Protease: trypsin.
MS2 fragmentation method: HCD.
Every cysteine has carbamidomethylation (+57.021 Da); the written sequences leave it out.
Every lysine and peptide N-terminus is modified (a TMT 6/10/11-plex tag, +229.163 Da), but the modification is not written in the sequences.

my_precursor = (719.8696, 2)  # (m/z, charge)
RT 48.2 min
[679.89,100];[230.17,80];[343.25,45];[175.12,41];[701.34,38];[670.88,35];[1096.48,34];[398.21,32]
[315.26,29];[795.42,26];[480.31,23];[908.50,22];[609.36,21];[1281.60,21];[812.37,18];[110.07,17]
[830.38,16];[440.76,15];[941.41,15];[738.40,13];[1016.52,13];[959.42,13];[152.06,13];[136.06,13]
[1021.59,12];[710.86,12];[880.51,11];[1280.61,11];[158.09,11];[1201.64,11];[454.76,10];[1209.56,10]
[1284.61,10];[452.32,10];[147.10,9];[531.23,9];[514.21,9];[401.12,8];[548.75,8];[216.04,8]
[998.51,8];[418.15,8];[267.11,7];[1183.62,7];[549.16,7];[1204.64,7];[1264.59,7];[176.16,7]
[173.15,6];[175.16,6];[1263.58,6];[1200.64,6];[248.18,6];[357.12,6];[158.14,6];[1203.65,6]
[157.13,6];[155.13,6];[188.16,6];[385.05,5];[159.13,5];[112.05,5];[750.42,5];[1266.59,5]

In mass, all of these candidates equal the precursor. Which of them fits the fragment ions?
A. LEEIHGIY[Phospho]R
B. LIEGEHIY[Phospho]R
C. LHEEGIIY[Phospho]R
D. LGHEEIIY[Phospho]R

The answer is LHEEGIIY[Phospho]R, option C. Matched b and y ion counts: 10 for A, 10 for B, 17 for C and 12 for D.

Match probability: 0.99
Explained peaks: 230.17 -> tag ion | 343.25 -> b1 | 175.12 -> y1 | 701.34 -> y5 | 670.88 -> precursor-98^2 | 1096.48 -> y8 | 398.21 -> b5^2 | 315.26 -> a1 | 795.42 -> b5 | 480.31 -> b2 | 908.50 -> b6 | 609.36 -> b3 | 812.37 -> y6-18 | 110.07 -> immonium H | 830.38 -> y6 | 941.41 -> y7-18 | 738.40 -> b4 | 959.42 -> y7 | 1021.59 -> b7 | 710.86 -> precursor-18^2 | 880.51 -> a6 | 158.09 -> y1-17 | 454.76 -> b6^2 | 452.32 -> a2 | 531.23 -> y3 | 514.21 -> y3-17 | 401.12 -> y2-17 | 548.75 -> y8^2 | 216.04 -> immonium Y(ph) | 418.15 -> y2 | 267.11 -> internal HE | 357.12 -> internal IY[Phospho]